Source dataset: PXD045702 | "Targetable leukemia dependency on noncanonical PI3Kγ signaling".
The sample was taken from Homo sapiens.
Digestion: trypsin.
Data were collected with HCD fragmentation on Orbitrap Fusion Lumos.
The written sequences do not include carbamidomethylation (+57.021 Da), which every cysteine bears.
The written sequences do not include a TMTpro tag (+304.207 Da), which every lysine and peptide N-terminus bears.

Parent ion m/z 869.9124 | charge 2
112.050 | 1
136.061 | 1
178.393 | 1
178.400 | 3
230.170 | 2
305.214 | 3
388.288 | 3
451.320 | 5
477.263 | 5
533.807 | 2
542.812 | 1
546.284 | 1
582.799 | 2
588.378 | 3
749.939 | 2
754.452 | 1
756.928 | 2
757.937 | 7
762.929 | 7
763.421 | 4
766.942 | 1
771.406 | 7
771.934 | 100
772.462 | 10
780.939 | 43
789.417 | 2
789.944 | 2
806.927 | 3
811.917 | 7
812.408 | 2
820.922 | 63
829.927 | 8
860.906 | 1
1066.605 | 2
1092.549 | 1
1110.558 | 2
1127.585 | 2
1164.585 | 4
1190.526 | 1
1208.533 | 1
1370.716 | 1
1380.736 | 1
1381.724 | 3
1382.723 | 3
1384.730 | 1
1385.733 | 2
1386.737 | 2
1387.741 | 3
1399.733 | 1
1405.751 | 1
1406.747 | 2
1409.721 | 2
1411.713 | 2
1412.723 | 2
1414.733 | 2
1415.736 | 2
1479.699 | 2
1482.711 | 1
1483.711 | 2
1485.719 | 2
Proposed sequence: GDS[Phospho]RS[Phospho]PSHK
Certainty: 0.85
Alternatives: GDSRS[Phospho]PS[Phospho]HK 0.05; GDS[Phospho]RSPS[Phospho]HK 0.05
Too few site-determining ions to place the modification firmly.
Mods: phosphorylation on S3 and phosphorylation on S5; Calculated mass: 1737.8098 Da; Backbone bonds with an ion: 4 of 8; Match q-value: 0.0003; Measured neutral mass: 1737.810 Da
Peak identities, taking the likeliest candidate: 451.320 [y1]; 588.378 [y2]; 772.462 [y4]; 477.263 [b2]; 754.452 [y4-H2O]; 1164.585 [y7-H3PO4]; 582.799 [y7-H3PO4 2+]; 546.284 [b3-H3PO4]; 1190.526 [b8-H3PO4]; 820.922 [precursor-H3PO4 2+]; 860.906 [precursor-H2O 2+]; 305.214 [tag ion]